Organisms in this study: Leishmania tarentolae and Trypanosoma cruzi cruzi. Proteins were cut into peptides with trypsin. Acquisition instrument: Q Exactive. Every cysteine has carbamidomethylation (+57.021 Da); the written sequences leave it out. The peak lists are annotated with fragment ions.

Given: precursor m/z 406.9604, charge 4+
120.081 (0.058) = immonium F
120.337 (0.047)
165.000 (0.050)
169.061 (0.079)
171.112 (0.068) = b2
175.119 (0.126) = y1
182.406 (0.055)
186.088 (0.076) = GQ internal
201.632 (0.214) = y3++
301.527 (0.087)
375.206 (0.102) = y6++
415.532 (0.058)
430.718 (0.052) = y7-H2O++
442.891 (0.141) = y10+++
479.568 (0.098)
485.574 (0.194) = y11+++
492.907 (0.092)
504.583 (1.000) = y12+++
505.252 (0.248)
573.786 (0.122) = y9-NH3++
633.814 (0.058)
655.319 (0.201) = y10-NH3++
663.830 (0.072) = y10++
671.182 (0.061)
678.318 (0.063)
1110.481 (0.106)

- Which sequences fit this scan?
  LGQYEREAFEARR [99%]

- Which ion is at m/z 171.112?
  m/z 171.112 corresponds to b2, i.e. the first 2 residues (LG), charge 1+.

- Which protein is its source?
  Ubiquitin-like domain-containing protein (C3747_261g35, A0A2V2VP30, Trypanosoma cruzi), residues 23 to 35.

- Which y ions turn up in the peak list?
  y1, y3, y6, y10, y11 and y12.

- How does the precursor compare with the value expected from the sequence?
  m/z (calc) = 406.9602; error = +0.5 ppm.